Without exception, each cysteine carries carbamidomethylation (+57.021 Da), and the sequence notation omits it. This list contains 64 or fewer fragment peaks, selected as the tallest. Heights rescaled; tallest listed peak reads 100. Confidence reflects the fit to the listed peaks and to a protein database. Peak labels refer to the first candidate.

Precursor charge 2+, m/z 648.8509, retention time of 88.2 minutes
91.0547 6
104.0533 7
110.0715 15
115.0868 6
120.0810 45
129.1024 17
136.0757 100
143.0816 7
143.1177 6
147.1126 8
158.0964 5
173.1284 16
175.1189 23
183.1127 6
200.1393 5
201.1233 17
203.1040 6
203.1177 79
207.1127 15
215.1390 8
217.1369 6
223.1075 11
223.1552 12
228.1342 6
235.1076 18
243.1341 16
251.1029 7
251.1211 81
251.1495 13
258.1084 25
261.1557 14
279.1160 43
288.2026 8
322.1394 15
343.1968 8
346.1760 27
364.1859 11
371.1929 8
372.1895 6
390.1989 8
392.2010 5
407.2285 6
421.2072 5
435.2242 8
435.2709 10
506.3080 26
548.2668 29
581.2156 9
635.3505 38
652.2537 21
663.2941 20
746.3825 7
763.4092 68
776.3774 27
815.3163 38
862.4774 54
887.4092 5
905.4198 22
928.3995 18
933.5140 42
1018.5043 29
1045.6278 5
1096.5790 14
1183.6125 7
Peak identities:
m/z 175.1189: y1 +R
m/z 288.2026: y2 +I
m/z 435.2709: y3 +F
m/z 506.3080: y4 +A
m/z 635.3505: y5 +E
m/z 763.4092: y6 +Q
m/z 862.4774: y7 +V
m/z 933.5140: y8 +A
m/z 1096.5790: y9 +Y
m/z 1183.6125: y10 +S
m/z 201.1233: b2 +LS
m/z 364.1859: b3 +Y
m/z 435.2242: b4 +A
m/z 746.3825: y6-NH3
m/z 183.1127: b2-H2O
m/z 346.1760: b3-H2O
m/z 173.1284: a2
m/z 407.2285: a4
m/z 200.1393: internal-VQ-CO
m/z 207.1127: internal-YA-CO
m/z 223.1075: internal-SY-CO
m/z 228.1342: internal-VQ
m/z 235.1076: internal-YA
m/z 251.1029: internal-SY
m/z 258.1084: internal-QE
m/z 322.1394: internal-SYA
m/z 421.2072: internal-SYAV
m/z 120.0810: imm. F
m/z 136.0757: imm. Y
Leading candidate: LSYAVQEAFIR
Estimated probability: 99%
Modified residues: none | Error: -0.1 ppm | Share of listed intensity explained: 51% | Bond coverage: 10 of 10 | Observed mass: 1295.687 Da | Order not fixed by the main ion series: none
Further peaks fit a co-eluting peptide: FMLELDGTENK/2 at m/z 648.81, with y1 147.1126, y2 261.1557, b2 279.1160, y3 390.1989, b3 392.2010, y5 548.2668, y6 663.2941, y7 776.3774, y8 905.4198, y9 1018.5043

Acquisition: The sample analysed here came from Dicentrarchus labrax. Sample conditions: material: liver; time: 85 days of feeding. Digestion protease: trypsin. Spectra from Q Exactive.